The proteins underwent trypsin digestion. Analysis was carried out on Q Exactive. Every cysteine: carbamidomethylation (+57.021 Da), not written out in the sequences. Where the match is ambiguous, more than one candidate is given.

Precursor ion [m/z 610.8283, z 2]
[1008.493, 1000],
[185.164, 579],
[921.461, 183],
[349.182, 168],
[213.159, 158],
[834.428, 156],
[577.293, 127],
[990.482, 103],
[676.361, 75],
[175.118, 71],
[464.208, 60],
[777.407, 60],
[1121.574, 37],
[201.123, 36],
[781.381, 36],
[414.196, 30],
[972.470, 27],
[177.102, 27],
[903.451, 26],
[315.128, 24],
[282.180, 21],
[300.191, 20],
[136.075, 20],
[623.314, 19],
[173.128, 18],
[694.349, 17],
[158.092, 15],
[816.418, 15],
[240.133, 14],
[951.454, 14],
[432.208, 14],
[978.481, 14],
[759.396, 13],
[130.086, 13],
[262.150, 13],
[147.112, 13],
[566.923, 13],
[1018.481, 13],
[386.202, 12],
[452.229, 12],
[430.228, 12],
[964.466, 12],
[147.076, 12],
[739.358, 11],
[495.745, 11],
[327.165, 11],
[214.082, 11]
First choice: VISSGTVLDSSR
Confidence: confident, 99%
Modified residues: none; Monoisotopic mass: 1219.6408 Da; Precursor error: +1.0 ppm; Matched intensity: 89%; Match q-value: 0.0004
Fragment ions: 175.118 -> y1, 262.150 -> y2, 349.182 -> y3, 464.208 -> y4, 577.293 -> y5, 676.361 -> y6, 777.407 -> y7, 834.428 -> y8, 921.461 -> y9, 1008.493 -> y10, 1121.574 -> y11, 213.159 -> b2, 300.191 -> b3, 158.092 -> y1-NH3, 759.396 -> y7-H2O, 816.418 -> y8-H2O, 903.451 -> y9-H2O, 452.229 -> y9-H2O 2+, 990.482 -> y10-H2O, 495.745 -> y10-H2O 2+, 282.180 -> b3-H2O, 185.164 -> a2, 173.128 -> int IS-CO, 201.123 -> int IS